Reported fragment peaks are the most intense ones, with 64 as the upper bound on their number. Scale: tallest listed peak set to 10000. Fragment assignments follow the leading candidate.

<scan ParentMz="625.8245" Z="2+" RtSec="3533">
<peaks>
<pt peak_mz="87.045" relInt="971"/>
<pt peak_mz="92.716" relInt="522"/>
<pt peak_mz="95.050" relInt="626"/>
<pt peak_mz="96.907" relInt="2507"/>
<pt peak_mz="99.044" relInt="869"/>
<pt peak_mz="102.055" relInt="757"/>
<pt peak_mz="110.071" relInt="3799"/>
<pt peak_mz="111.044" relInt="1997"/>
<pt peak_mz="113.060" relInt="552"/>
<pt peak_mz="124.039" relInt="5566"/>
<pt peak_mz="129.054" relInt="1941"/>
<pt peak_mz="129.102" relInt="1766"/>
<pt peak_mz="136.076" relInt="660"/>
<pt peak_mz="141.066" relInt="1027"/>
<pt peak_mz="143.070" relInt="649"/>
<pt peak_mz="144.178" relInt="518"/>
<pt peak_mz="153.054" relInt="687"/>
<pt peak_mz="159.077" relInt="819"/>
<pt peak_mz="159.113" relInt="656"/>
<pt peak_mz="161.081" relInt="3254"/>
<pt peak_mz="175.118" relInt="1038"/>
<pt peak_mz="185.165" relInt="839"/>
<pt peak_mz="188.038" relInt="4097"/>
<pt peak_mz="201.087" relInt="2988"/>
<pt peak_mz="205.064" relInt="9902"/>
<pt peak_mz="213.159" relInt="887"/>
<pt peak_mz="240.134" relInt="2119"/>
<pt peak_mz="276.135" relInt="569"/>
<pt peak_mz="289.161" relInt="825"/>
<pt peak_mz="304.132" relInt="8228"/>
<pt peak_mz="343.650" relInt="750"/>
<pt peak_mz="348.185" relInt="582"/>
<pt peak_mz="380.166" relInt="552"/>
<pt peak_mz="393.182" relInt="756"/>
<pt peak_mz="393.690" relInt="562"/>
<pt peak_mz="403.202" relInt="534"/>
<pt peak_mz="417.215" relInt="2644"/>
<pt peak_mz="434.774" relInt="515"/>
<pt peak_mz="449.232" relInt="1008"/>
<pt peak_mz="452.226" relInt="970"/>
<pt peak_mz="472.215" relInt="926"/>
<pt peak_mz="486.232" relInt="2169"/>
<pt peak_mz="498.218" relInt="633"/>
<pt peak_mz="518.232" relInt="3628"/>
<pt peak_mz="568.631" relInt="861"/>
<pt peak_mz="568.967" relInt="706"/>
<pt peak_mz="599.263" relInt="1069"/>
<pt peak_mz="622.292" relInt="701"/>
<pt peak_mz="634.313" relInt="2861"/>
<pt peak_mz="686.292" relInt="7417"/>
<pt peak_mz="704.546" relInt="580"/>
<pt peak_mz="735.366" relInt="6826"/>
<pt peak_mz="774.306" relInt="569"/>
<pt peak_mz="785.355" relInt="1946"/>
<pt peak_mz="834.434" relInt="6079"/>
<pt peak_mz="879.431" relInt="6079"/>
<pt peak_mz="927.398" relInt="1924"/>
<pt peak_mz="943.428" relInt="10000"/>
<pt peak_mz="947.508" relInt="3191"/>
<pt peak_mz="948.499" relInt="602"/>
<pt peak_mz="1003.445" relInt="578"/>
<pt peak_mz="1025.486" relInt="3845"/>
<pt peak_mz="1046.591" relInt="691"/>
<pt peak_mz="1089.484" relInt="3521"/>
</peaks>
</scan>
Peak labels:
- y(4)+, 348.185
- y(5)+, 449.232
- y(7)+, 634.313
- y(8)+, 735.366
- y(9)+, 834.434
- y(10)+, 947.508
- y(11)+, 1046.591
- b(2)+, 205.064
- b(3)+, 304.132
- b(4)+, 417.215
- y(1)-H2O+, 129.102
- b(2)-CH4SO+, 141.066
- b(3)-CH4SO+, 240.134
- a(3)+, 276.135
Best hit: GM(ox)VLVTGQTGSGK
Confidence: 99%
Not ruled out: -
Modified residues: oxidation on M2; Calculated mass: 1249.6336 Da; Precursor mass error: +0.6 ppm; Explained intensity: 34%; Bonds covered: 7 of 12; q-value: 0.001; Neutral mass: 1249.634 Da; Order not shown by the fragments: G1-M2, G7-Q8, G10-K13

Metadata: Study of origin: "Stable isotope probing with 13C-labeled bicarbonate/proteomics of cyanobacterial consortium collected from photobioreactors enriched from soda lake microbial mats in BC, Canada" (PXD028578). Source organism: Phormidium sp. OSCR. Sample details: material: cell pellet; treatment: 13C-bicarbonate (2% 13C); setting: stirred photobioreactor, 16:8 h light:dark. Digestion enzyme: trypsin. Spectra from Q Exactive, fragmentation method HCD.